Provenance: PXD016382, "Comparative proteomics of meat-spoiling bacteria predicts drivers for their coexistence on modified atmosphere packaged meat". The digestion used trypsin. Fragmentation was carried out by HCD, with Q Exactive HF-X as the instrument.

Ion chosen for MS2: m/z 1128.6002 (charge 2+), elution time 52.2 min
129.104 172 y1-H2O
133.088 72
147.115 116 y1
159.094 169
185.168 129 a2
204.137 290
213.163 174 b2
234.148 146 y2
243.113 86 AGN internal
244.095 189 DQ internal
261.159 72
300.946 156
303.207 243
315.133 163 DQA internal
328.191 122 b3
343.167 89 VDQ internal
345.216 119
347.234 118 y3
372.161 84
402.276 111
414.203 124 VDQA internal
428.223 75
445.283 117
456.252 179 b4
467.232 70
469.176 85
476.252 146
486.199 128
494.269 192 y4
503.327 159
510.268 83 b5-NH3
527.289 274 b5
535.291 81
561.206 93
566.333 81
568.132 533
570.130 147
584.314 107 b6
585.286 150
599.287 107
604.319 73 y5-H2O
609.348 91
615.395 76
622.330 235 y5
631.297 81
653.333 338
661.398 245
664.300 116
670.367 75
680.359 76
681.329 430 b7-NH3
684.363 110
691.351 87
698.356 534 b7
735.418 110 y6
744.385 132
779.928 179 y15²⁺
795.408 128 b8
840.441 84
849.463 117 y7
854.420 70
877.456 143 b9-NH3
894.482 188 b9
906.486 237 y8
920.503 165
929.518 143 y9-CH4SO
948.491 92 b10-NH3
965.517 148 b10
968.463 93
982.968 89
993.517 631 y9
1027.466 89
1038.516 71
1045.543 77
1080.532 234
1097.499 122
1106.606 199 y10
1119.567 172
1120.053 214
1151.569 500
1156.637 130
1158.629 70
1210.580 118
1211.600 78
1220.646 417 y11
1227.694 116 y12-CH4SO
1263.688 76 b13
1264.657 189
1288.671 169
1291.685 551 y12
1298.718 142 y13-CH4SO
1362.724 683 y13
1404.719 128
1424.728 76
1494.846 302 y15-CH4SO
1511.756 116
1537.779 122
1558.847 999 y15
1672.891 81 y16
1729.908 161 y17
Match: IVDQAGNPVAANISGNIQM[Oxidation]LSK (0.99)
Modified residues: oxidation on M19
Elemental formula: C95H162N28O33S
Bond coverage: 20 of 21
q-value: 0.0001
Protein: Acyl-CoA synthetase (RAK27_14900, A0AAW9JZ88)
Position in protein: 349-370